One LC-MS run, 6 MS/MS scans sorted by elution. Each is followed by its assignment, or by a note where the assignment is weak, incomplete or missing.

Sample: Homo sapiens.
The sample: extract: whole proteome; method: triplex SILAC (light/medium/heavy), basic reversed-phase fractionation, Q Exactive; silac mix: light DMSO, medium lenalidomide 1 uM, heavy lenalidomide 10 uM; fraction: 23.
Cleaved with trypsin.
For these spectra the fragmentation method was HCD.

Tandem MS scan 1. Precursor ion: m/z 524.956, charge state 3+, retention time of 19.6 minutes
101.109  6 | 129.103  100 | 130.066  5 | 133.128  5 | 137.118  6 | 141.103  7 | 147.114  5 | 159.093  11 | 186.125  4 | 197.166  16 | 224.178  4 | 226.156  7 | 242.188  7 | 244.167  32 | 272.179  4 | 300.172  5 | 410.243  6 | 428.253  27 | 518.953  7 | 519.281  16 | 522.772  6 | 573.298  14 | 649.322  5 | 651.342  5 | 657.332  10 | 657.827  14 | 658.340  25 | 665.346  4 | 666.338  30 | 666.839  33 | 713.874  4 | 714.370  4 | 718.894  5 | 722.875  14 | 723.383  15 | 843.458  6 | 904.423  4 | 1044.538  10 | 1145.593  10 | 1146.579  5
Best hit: KIWTSNGKTEPSPK
Estimated probability: 99%
Peaks accounted for:
101.109,a1
129.103,y1-H2O
147.114,y1
159.093,imm. W
186.125,int. GK
224.178,b2-H2O
226.156,y2-H2O
242.188,b2
244.167,y2
272.179,int. IW-CO
300.172,int. IW
410.243,y4-H2O
428.253,y4
518.953,precursor-H2O 3+
519.281,precursor-NH3 3+
522.772,y10 2+
573.298,b10 2+
657.332,y12-H2O 2+
657.827,y12-NH3 2+
658.340,y6
665.346,b12 2+
666.338,y12 2+
666.839,y12 2+ iso1
713.874,b13 2+
714.370,y13-NH3 2+
722.875,y13 2+
723.383,y13 2+ iso1
843.458,y8
1044.538,y10
1145.593,b10

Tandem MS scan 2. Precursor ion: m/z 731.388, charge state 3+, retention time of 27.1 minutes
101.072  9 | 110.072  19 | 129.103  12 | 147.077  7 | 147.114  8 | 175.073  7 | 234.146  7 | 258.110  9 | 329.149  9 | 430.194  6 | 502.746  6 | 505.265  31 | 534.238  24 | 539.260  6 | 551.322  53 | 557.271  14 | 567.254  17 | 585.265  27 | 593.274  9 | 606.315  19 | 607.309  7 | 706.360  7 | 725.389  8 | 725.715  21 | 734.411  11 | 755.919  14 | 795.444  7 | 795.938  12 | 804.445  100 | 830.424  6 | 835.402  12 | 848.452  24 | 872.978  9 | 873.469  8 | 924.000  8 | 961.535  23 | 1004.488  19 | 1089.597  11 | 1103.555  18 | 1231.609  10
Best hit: SSTATHPPGPAVQLNKTPSSSK
Estimated probability: 99%
Peaks accounted for:
101.072,imm. Q
110.072,imm. H
129.103,y1-H2O
147.077,a2
147.114,y1
175.073,b2
234.146,y2
258.110,b3-H2O
329.149,b4-H2O
430.194,b5-H2O
502.746,b11 2+
505.265,y5
557.271,a6
567.254,b6-H2O
585.265,b6
606.315,y6
607.309,b13-H2O 2+
725.389,precursor-H2O 3+
725.715,precursor-NH3 3+
734.411,y7
755.919,y15 2+
795.444,y16-H2O 2+
795.938,y16-NH3 2+
804.445,y16 2+
848.452,y8
872.978,y17 2+
961.535,y9
1004.488,b11
1089.597,y10
1103.555,b12
1231.609,b13

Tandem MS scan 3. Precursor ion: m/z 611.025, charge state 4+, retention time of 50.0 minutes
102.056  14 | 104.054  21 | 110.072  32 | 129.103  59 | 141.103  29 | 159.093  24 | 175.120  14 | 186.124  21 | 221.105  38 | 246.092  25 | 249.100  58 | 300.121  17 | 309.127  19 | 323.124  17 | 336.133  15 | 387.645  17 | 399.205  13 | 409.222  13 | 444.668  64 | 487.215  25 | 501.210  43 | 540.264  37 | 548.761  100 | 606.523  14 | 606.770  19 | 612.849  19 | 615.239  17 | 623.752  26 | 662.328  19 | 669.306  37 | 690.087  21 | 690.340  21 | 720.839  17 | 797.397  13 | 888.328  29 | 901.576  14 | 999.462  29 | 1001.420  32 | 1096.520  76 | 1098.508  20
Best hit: [-17.0265]-QHSGDHENLMNVPSDKEMFSR
Estimated probability: 99%
Peaks accounted for:
102.056,imm. E
104.054,imm. M
110.072,imm. H
175.120,y1
221.105,a2
246.092,int. MN
249.100,b2
300.121,int. PSD
323.124,b6 2+
336.133,b3
387.645,b7 2+
399.205,y6 2+
409.222,y3
444.668,b8 2+
501.210,b9 2+
540.264,y4
548.761,y9 2+
606.523,precursor-H2O 4+
606.770,precursor-NH3 4+
615.239,b11-NH3 2+
623.752,b11 2+
669.306,y5
720.839,y12 2+
797.397,y6
888.328,b8
999.462,y8
1001.420,b9
1096.520,y9

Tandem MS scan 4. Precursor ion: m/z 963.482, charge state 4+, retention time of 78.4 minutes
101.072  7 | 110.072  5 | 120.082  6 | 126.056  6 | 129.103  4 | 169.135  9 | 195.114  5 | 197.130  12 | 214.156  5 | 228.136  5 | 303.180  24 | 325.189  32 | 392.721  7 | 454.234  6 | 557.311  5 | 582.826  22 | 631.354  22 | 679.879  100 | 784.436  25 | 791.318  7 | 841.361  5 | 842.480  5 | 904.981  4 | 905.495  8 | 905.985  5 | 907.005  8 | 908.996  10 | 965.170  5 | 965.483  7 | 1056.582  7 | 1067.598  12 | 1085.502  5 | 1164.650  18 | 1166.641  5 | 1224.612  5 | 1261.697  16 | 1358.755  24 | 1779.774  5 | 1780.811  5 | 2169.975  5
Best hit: SNKFQNSSVEDDDDVVFIEPVQPPPPSVPVVADQR
Estimated probability: 60%
Peaks accounted for:
101.072,imm. Q
120.082,imm. F
169.135,int. PV-CO
195.114,int. PP
197.130,int. PV
228.136,int. VQ
303.180,y2
325.189,int. PVQ
392.721,y7 2+
454.234,int. EPVQ
582.826,y11 2+
631.354,y12 2+
679.879,y13 2+
784.436,y7
791.318,b14 2+
1067.598,y10
1164.650,y11
1261.697,y12
1358.755,y13
1779.774,b16

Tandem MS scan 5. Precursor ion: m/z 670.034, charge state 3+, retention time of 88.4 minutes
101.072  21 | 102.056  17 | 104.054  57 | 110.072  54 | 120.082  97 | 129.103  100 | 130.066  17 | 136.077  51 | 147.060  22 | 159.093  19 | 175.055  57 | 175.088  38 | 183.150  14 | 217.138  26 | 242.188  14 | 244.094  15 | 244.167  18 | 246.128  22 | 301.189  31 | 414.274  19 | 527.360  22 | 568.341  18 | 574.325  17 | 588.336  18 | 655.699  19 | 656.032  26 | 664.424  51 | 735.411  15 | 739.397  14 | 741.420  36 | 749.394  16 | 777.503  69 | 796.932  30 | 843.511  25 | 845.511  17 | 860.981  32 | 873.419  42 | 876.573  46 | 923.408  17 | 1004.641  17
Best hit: [+43.0058]-MIKNEVDMQVLHLLGPK
Estimated probability: 99%
Peaks accounted for:
101.072,imm. Q
102.056,imm. E
104.054,imm. M
110.072,imm. H
129.103,y1-H2O
147.060,a1
175.055,b1
242.188,int. IK
244.094,int. NE
244.167,y2
301.189,y3
414.274,y4
527.360,y5
568.341,y10 2+
574.325,y15 3+
664.424,y6
777.503,y7
796.932,y14 2+
860.981,y15 2+
873.419,b7
876.573,y8
1004.641,y9

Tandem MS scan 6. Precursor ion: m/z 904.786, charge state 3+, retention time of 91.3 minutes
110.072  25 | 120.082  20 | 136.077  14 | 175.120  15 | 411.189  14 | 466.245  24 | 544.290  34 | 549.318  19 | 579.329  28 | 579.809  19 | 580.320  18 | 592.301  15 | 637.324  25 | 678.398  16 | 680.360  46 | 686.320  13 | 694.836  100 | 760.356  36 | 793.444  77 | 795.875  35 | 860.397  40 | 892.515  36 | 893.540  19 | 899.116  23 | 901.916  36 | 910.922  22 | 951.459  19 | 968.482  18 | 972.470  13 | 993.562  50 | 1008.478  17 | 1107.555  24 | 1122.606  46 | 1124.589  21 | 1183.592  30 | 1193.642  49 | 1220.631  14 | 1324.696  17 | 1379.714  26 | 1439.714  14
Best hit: VGATHIVTGHNADDMAETVLMNFLR
Estimated probability: 99%
Peaks accounted for:
110.072,imm. H
120.082,imm. F
175.120,y1
466.245,b5
544.290,b11 2+
549.318,y4
579.329,b6
579.809,b12 2+
637.324,b13 2+
678.398,b7
680.360,y5
686.320,b14-NH3 2+
694.836,b14 2+
760.356,b15 2+
793.444,y6
795.875,b16 2+
860.397,b17 2+
892.515,y7
899.116,precursor-NH3 3+
901.916,b18-H2O 2+
910.922,b18 2+
951.459,b19-H2O 2+
993.562,y8
1008.478,b20-NH3 2+
1122.606,y9
1193.642,y10
1324.696,y11
1439.714,y12